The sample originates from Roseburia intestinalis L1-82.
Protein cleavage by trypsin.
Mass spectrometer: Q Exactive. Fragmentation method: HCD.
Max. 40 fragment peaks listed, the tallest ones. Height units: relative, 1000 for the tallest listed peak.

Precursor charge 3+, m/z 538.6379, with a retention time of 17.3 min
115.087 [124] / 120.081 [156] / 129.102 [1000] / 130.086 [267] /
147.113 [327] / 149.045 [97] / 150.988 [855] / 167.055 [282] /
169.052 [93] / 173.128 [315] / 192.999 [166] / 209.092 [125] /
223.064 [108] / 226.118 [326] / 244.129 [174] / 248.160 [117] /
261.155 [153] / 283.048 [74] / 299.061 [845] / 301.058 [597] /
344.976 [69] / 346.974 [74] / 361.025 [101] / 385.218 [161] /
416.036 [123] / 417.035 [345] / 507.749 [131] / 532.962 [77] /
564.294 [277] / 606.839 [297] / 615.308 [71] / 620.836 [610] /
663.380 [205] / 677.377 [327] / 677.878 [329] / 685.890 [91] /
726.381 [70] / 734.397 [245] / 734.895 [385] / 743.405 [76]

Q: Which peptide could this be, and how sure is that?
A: RLDTENRELLLNK (prob. 99%)

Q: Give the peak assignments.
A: y1-H2O at 129.102; y1-NH3 at 130.086; y1 at 147.113; y2-NH3 at 244.129; y2 at 261.155; b3 at 385.218; b8^2 at 507.749; parent-NH3^3 at 532.962; b9^2 at 564.294; b5 at 615.308; b10^2 at 620.836; b11^2 at 677.377; b11^2 13C at 677.878; b12^2 at 734.397; b12^2 13C at 734.895

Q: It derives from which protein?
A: Cell division protein ZapA (zapA, C7G7G3), residues 111 to 123.

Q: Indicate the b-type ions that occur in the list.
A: b3, b5, b8, b9, b10, b11 and b12.